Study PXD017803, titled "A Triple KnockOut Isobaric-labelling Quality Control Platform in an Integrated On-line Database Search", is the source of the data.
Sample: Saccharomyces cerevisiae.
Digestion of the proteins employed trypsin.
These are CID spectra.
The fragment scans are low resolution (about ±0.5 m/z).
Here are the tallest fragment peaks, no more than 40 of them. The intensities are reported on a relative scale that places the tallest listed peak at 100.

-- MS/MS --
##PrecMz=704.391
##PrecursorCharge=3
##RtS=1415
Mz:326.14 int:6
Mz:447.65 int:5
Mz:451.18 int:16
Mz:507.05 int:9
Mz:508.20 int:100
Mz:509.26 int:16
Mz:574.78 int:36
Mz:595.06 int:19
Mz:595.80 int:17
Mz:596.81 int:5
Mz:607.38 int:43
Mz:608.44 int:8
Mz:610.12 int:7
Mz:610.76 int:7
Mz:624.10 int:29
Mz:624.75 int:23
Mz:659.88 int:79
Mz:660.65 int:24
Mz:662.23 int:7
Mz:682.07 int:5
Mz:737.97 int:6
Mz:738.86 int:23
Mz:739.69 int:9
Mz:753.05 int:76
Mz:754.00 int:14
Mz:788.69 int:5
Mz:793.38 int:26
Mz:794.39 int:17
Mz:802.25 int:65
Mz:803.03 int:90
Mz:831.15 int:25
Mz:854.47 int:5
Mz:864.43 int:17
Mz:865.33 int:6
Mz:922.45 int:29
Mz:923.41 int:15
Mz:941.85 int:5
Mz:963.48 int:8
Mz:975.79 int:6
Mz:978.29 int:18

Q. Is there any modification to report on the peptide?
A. Yes, namely an iTRAQ 8-plex tag on the N-terminus and an iTRAQ 8-plex tag on K13.

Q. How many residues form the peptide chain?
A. The peptide has 13 residues.

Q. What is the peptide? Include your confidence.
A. [iTRAQ8plex]-VMYSHPEVAWVGK[iTRAQ8plex] - high, 99%

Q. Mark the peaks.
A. 451.18 -> y1 +K[iTRAQ8plex] | 508.20 -> y2 +G | 607.38 -> y3 +V | 793.38 -> y4 +W | 864.43 -> y5 +A | 963.48 -> y6 +V | 595.80 -> y8(2+) +PE | 854.47 -> y12(2+) | 922.45 -> b5 | 574.78 -> b7(2+) +PE | 624.10 -> b8(2+) +V | 659.88 -> b9(2+) +A | 753.05 -> b10(2+) +W | 802.25 -> b11(2+) +V | 831.15 -> b12(2+) +G | 509.26 -> y2 M+1 | 608.44 -> y3 M+1 | 794.39 -> y4 M+1 | 865.33 -> y5 M+1 | 923.41 -> b5 M+1

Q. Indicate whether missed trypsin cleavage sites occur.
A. It has none.

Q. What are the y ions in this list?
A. y1, y2, y3, y4, y5, y6, y8 and y12.

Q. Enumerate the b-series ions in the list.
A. b5, b7, b8, b9, b10, b11 and b12.